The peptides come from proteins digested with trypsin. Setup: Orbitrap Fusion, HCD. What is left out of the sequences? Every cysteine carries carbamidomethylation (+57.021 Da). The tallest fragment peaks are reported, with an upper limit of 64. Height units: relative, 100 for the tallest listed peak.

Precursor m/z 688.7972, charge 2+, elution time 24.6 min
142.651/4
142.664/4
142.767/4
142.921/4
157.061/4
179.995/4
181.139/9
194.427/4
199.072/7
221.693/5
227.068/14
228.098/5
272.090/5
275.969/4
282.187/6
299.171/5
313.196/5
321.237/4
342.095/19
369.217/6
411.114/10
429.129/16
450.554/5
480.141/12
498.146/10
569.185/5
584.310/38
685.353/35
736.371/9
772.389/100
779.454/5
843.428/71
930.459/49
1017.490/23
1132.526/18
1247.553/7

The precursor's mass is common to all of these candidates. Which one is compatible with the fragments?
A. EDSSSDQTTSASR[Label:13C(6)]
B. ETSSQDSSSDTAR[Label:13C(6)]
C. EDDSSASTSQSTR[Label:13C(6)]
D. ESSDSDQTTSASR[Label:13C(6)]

C, that is, EDDSSASTSQSTR[Label:13C(6)].

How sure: very high, 99%
Fragment annotation: 181.139 = y1, 227.068 = b2-18, 282.187 = y2, 342.095 = b3-18, 369.217 = y3, 429.129 = b4-18, 584.310 = y5, 685.353 = y6, 772.389 = y7, 843.428 = y8, 930.459 = y9, 1017.490 = y10, 1132.526 = y11, 1247.553 = y12